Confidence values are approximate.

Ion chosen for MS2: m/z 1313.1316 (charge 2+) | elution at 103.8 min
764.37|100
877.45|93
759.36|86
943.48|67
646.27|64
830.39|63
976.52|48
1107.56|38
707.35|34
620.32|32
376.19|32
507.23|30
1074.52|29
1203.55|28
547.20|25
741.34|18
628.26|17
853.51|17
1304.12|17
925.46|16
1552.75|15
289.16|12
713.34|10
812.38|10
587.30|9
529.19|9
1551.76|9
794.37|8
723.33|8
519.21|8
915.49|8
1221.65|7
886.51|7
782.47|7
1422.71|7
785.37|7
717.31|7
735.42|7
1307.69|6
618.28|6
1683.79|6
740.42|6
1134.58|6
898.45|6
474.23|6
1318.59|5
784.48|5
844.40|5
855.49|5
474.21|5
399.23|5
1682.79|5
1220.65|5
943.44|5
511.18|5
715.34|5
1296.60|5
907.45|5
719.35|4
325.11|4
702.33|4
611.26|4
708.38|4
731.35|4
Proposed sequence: GDSTGEVIALMEDSLMVLGSLMSNR
Confidence in the match: confident
Lower-ranked matches: none in contention
Modifications: none
Monoisotopic mass: 2624.2496 Da
Bond coverage: 18 of 24
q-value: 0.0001
Peak assignments:
m/z 289.16: y2
m/z 376.19: y3
m/z 507.23: y4
m/z 620.32: y5
m/z 707.35: y6
m/z 764.37: y7
m/z 877.45: y8
m/z 976.52: y9
m/z 1107.56: y10
m/z 1220.65: y11
m/z 1307.69: y12
m/z 1422.71: y13
m/z 1551.76: y14
m/z 1682.79: y15
m/z 898.45: y16++
m/z 547.20: b6
m/z 646.27: b7
m/z 759.36: b8
m/z 830.39: b9
m/z 943.48: b10
m/z 1074.52: b11
m/z 1203.55: b12
m/z 1318.59: b13
m/z 529.19: b6-H2O
m/z 628.26: b7-H2O
m/z 741.34: b8-H2O
m/z 812.38: b9-H2O
m/z 925.46: b10-H2O
m/z 618.28: a7
m/z 731.35: a8
m/z 1304.12: precursor-H2O++
m/z 1552.75: y14 13C
m/z 1683.79: y15 13C

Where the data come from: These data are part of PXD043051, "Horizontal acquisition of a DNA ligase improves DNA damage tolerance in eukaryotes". Source organism: Adineta vaga. Sample details: material: whole animal soluble protein extract. For digestion, trypsin was used. These spectra were measured on timsTOF Pro.